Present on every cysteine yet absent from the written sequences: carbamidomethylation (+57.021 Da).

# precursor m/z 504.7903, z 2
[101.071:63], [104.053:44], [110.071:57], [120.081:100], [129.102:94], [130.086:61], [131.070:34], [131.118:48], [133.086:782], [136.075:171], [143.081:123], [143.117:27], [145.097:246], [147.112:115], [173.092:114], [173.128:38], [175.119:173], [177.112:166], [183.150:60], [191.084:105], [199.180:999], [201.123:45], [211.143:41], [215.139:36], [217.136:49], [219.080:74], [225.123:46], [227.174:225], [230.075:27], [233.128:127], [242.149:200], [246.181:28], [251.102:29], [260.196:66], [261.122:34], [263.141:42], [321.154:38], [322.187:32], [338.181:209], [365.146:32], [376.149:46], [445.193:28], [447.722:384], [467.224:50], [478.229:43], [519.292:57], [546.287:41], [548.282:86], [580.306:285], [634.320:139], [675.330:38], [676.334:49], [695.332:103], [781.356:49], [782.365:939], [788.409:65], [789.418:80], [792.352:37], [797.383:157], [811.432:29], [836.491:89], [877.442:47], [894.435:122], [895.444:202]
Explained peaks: no ion series assigned
Putative peptide: none found
Precursor neutral mass: 1007.566 Da

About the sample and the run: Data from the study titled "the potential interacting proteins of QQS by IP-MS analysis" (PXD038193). The material is from Arabidopsis thaliana. Sample details: material: anthers; time: flower stage 12-15; genotype: wild type; extract: anti-FLAG immunoprecipitation. Protease: trypsin. The measurements used LTQ as the mass spectrometer and HCD for fragmentation.